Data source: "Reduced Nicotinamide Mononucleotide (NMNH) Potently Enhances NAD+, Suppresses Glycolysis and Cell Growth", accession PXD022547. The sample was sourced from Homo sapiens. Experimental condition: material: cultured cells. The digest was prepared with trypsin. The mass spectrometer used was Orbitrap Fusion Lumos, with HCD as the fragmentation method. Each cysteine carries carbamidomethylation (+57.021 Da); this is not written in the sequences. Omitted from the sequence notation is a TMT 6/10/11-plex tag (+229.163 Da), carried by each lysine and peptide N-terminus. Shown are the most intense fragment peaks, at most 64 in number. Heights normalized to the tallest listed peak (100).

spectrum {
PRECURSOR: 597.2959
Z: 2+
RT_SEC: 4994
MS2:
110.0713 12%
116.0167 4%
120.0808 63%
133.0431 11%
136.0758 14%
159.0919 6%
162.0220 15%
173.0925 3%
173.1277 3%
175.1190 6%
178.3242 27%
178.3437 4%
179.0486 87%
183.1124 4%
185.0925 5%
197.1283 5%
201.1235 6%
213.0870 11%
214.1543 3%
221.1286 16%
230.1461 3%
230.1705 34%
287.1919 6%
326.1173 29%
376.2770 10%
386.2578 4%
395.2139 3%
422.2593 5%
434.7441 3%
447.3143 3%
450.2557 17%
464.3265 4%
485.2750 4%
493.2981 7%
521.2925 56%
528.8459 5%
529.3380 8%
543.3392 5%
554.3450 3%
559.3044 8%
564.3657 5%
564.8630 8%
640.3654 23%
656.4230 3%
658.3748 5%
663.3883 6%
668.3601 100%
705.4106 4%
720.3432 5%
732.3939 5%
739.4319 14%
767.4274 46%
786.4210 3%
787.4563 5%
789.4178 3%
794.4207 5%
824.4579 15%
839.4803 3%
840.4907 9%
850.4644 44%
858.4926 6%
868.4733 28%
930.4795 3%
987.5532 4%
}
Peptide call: GYAFVTFC, probability 99%
Modified residues: only the fixed ones; Monoisotopic mass: 1192.5790 Da; Precursor error: -1.4 ppm; Intensity explained: 68%; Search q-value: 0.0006
Peaks accounted for:
mz,ion
179.0486,y1
326.1173,y2
287.1919,b1
450.2557,b2
521.2925,b3
668.3601,b4
767.4274,b5
868.4733,b6
850.4644,b6-H2O
422.2593,a2
493.2981,a3
640.3654,a4
739.4319,a5
173.1277,VT-CO internal
183.1124,VT-H2O internal
201.1235,VT internal
120.0808,Imm-F
133.0431,Imm-C(cam)
136.0758,Imm-Y
230.1705,tag ion